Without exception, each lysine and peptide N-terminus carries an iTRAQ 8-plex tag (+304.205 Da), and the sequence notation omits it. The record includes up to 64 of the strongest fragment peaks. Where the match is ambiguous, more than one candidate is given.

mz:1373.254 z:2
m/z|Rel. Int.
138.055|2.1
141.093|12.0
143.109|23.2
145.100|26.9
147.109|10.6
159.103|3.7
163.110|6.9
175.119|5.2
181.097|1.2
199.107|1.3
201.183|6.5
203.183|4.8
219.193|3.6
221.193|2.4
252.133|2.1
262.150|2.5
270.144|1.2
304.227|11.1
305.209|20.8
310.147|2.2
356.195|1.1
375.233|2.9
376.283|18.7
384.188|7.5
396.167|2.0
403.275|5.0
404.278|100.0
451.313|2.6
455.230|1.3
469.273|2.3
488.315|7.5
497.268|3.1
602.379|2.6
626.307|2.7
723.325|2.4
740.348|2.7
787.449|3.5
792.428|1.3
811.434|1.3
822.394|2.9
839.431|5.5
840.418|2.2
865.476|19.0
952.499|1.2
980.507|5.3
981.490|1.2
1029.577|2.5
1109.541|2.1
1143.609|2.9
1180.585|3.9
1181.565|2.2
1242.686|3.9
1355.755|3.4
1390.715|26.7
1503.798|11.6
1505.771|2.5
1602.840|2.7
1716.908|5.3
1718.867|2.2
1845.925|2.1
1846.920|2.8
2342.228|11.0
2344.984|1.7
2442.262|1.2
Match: VPTANLENVLPLAEDFTEILSR - 99%
Mods: only the fixed ones; Explained intensity: 64%; Backbone bonds with an ion: 16 of 21; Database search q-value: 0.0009; Observed mass: 2744.493 Da
Marked peaks:
175.12: y1
181.10: internal-PT-H2O
199.11: internal-PT
252.13: internal-PTA-H2O
262.15: y2
270.14: internal-PTA
305.21: cleaved tag
375.23: y3
376.28: a1
384.19: internal-PTAN
404.28: b1
488.32: y4
497.27: internal-PTANL
602.38: b3
626.31: internal-PTANLE
787.45: b5
865.48: y7
980.51: y8
1029.58: b7
1109.54: y9
1143.61: b8
1180.59: y10
1242.69: b9
1355.76: b10
1390.72: y12
1503.80: y13
1602.84: y14
1716.91: y15
1845.93: y16
1846.92: y16+i
2342.23: y21

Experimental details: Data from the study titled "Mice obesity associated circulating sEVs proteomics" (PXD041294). Experimental condition: organism: Mus musculus; strain: C57BL/6; material: circulating small extracellular vesicles from blood; extract: ultracentrifugation-purified small extracellular vesicles, tryptic peptides; diet: control diet and high fat diet samples mixed (iTRAQ). Digested with trypsin. The instrument used was Q Exactive.